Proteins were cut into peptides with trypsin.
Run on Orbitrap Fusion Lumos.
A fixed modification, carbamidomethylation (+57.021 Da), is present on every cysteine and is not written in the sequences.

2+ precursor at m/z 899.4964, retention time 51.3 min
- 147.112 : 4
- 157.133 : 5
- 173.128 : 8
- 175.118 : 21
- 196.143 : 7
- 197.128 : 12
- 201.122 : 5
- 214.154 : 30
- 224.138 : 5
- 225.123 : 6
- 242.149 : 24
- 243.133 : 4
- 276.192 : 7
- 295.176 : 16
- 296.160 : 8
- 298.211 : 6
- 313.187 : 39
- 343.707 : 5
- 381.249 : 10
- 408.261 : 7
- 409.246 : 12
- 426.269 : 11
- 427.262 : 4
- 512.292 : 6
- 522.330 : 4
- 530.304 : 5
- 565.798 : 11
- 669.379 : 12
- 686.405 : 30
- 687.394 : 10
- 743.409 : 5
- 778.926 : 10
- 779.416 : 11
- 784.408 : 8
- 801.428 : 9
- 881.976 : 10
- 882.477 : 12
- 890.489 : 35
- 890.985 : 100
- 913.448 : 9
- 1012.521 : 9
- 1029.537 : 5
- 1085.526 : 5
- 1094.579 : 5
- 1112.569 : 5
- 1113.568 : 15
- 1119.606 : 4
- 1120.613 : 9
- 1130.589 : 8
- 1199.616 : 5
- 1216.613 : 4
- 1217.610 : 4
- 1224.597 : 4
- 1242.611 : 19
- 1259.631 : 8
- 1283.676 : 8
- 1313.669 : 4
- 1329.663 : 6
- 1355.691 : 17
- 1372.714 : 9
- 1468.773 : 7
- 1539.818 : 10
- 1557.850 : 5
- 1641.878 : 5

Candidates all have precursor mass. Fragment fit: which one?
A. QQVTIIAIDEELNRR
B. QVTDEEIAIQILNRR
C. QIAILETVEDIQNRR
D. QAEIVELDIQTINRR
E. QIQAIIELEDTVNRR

Candidate C. Matched b and y fragment ions: 2 for A, 1 for B, 14 for C, 1 for D and 3 for E.

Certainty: very strong
Fragment assignments: precursor-NH3++ at 890.99, b3 at 313.19, precursor-H2O++ at 890.49, a2 at 214.15, y5 at 686.41, b2 at 242.15, y1 at 175.12, y10-NH3 at 1242.61, y11-NH3 at 1355.69, b3-H2O at 295.18, y9-NH3 at 1113.57, y5-NH3 at 669.38, b4-NH3 at 409.25, y9++ at 565.80, b4 at 426.27, y13++ at 778.93, y13-NH3 at 1539.82, y11 at 1372.71, y7-NH3 at 913.45, y6 at 801.43, y8-NH3 at 1012.52, y10 at 1259.63, y6-NH3 at 784.41, int TV-CO at 173.13, y9 at 1130.59, b3-NH3 at 296.16, y12-NH3 at 1468.77, b4-H2O at 408.26, int IQNR at 512.29, int IAI at 298.21, b2-NH3 at 225.12, int TV at 201.12, y12++ at 743.41, y8 at 1029.54, b2-H2O at 224.14, b10 at 1112.57, b10-H2O at 1094.58, b5-NH3 at 522.33, int LE at 243.13